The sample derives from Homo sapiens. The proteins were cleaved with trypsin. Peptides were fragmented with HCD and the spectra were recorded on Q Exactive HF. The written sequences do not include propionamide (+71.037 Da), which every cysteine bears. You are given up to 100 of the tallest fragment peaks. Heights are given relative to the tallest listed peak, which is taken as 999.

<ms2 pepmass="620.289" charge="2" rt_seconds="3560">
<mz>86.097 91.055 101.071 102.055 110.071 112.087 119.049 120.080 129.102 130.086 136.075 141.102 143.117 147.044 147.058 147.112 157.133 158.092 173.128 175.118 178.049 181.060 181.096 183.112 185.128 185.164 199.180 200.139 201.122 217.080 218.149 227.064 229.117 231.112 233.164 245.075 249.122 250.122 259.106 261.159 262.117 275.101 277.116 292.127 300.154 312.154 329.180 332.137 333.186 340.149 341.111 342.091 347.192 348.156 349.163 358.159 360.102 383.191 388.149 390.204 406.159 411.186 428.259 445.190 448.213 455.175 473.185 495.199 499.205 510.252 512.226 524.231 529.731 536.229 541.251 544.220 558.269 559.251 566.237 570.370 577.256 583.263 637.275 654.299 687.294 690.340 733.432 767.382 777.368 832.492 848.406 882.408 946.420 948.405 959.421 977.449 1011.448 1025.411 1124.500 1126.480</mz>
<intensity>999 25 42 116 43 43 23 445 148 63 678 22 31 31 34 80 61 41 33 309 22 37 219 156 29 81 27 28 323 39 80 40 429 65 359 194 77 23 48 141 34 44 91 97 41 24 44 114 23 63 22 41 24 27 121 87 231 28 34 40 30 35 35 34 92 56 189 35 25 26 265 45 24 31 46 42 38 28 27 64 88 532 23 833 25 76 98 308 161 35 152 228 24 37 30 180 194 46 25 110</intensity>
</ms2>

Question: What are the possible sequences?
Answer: LDEDLAAYCR (confidence 0.99)

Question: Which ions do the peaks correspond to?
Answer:
175.118 → y1
349.163 → y2
512.226 → y3
583.263 → y4
654.299 → y5
767.382 → y6
882.408 → y7
1011.448 → y8
1126.480 → y9
229.117 → b2
358.159 → b3
473.185 → b4
158.092 → y1-NH3
332.137 → y2-NH3
495.199 → y3-NH3
566.237 → y4-NH3
637.275 → y5-NH3
340.149 → b3-H2O
455.175 → b4-H2O
201.122 → a2
445.190 → a4
157.133 → LA-CO internal
185.128 → LA internal
217.080 → DE-CO internal
227.064 → DE-H2O internal
245.075 → DE internal
300.154 → DLA internal
342.091 → DED-H2O internal
360.102 → DED internal
86.097 → immonium L/I
102.055 → immonium E
112.087 → immonium R-NH3
136.075 → immonium Y
Probable co-eluting peptide: LFEASIETGDR [z=2] - b2 261.159, y4 448.213, y5 577.256, y6 690.340, y7 777.368, y8 848.406, y9 977.449